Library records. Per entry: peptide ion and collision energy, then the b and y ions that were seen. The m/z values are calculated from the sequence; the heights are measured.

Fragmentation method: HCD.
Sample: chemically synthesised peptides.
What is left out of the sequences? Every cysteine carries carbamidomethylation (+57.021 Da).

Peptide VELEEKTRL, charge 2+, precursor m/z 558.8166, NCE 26
229.118 <497> b2
288.203 <21> y2
323.698 <32> y5 2+
342.202 <108> b3
388.219 <80> y6 2+
389.251 <104> y3
444.761 <999> y7 2+
471.245 <61> b4
493.269 <178> b8 2+
509.282 <403> y8 2+
517.346 <177> y4
600.288 <31> b5
646.388 <304> y5
775.431 <448> y6
829.430 <25> b7
888.515 <605> y7
1017.557 <97> y8

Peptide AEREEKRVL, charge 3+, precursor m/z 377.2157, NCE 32
132.102 <92> y1
201.087 <33> b2
357.188 <175> b3
387.271 <241> y3
450.238 <144> b7 2+
465.280 <350> y7 2+
486.231 <208> b4
515.366 <302> y4
529.801 <999> y8 2+
615.273 <59> b5
644.409 <73> y5
773.452 <86> y6

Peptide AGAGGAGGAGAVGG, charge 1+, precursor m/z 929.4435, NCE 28
129.066 <3> b2
200.103 <9> b3
232.129 <28> y3
257.124 <64> b4
303.166 <7> y4
314.146 <218> b5
360.188 <28> y5
385.183 <193> b6
431.225 <38> y6
442.204 <138> b7
488.246 <131> y7
499.226 <262> b8
545.268 <287> y8
570.263 <443> b9
616.305 <70> y9
627.284 <294> b10
673.326 <73> y10
698.322 <881> b11
730.348 <109> y11
797.390 <999> b12
801.385 <52> y12
854.411 <142> b13
858.406 <17> y13

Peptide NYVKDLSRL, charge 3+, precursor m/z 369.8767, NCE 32
132.102 <62> y1
278.114 <15> b2
288.203 <117> y2
366.224 <293> y6 2+
375.235 <999> y3
415.758 <88> y7 2+
488.319 <408> y4
603.346 <876> y5
731.441 <238> y6
830.509 <28> y7

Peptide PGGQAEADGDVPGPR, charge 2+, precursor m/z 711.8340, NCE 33
155.081 <227> b2
175.119 <41> y1
212.103 <264> b3
272.172 <44> y2
329.193 <56> y3
340.162 <635> b4
411.199 <206> b5
426.246 <633> y4
525.314 <999> y5
540.241 <169> b6
542.257 <13> y11 2+
606.286 <15> y12 2+
611.278 <85> b7
640.341 <40> y6
697.363 <498> y7
726.305 <120> b8
812.390 <387> y8
883.427 <659> y9
898.354 <148> b10
997.422 <47> b11
1012.469 <560> y10
1083.506 <572> y11
1211.565 <31> y12
1268.587 <121> y13
1325.608 <245> y14

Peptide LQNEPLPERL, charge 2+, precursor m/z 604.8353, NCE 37
242.150 <277> b2
288.203 <85> y2
356.193 <87> b3
362.721 <12> y6 2+
417.246 <14> y3
485.235 <25> b4
514.298 <405> y4
539.288 <38> b9 2+
582.288 <4> b5
627.382 <61> y5
724.435 <999> y6
853.478 <108> y7
967.521 <518> y8
1077.569 <4> b9
1095.579 <17> y9

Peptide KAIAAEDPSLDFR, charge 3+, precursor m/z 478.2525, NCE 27
175.119 <41> y1
200.139 <27> b2
275.653 <33> y4 2+
292.674 <39> b6 2+
313.223 <127> b3
319.169 <4> y5 2+
322.187 <640> y2
350.187 <24> b7 2+
367.695 <993> y6 2+
384.261 <187> b4
398.714 <47> b8 2+
425.209 <65> y7 2+
437.214 <406> y3
442.230 <17> b9 2+
455.298 <397> b5
550.298 <452> y4
584.340 <324> b6
637.330 <605> y5
699.367 <999> b7
734.383 <596> y6
796.420 <13> b8
849.410 <66> y7
883.452 <118> b9